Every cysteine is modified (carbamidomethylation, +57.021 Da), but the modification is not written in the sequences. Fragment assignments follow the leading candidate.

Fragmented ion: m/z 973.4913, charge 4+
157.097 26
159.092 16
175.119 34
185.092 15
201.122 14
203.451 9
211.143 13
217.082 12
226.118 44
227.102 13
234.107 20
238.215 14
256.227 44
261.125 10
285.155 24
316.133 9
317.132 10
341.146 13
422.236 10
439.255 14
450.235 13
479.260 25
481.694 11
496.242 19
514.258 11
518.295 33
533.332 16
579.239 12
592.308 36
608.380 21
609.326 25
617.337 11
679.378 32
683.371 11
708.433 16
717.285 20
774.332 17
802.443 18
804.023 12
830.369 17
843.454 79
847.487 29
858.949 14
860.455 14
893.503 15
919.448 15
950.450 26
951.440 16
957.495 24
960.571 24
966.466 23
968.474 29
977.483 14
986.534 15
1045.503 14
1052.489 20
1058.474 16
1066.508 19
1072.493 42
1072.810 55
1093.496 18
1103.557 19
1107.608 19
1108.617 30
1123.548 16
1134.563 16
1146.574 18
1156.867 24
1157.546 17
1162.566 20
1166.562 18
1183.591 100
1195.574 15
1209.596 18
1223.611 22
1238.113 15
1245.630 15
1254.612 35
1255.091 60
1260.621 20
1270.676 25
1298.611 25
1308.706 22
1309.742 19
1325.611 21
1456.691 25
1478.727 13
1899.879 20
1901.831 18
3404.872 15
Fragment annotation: -
Possible sequences: no peptide assigned

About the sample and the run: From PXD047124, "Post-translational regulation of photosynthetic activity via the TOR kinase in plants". Organism(s): Nicotiana benthamiana. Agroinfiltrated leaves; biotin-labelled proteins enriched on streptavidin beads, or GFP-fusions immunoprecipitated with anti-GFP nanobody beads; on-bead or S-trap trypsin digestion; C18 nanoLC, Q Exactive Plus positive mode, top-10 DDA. Recorded for this sample: material: leaf; treatment: biotin labelling; time: 30 min; extract: streptavidin enrichment of biotinylated proteins. Proteolysis: trypsin. Note that fragmentation was by HCD.